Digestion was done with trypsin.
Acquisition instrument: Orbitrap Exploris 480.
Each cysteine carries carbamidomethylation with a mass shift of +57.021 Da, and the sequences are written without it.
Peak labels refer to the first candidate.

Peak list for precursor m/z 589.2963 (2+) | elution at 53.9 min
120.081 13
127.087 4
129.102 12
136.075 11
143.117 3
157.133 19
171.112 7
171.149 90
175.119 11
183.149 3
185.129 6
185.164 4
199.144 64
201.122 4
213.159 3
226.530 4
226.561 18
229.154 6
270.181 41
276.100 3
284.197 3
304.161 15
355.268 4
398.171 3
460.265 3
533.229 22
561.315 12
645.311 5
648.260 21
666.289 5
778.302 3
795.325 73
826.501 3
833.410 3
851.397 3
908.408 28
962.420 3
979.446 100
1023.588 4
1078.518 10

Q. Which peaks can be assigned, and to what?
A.
304.16 y2 +RE
533.23 y4 +ND
648.26 y5 +D
795.33 y6 +F
398.17 y6 2+
908.41 y7 +I
979.45 y8 +A
1078.52 y9 +V
199.14 b2 +VV
270.18 b3 +A
778.30 y6-NH3
962.42 y8-NH3
171.15 a2
143.12 internal-VA-CO
157.13 internal-AI-CO
171.11 internal-VA
185.13 internal-AI
284.20 internal-VAI
120.08 imm F

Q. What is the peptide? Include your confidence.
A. VVAIFDNDRE
Estimated probability: 99%

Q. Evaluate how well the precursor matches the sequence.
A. Error in ppm: +0.5 (calculated m/z 589.2960).

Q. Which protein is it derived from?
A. Redox-sensing transcriptional repressor Rex (rex, A0ABX5QQ72), residues 108 to 117.

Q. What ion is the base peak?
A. m/z 979.446 is assigned as y8, that is, the last 8 residues (AIFDNDRE), charge 1+.

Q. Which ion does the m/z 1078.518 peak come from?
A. The m/z 1078.518 peak is y9, meaning the last 9 residues (VAIFDNDRE), charge 1+.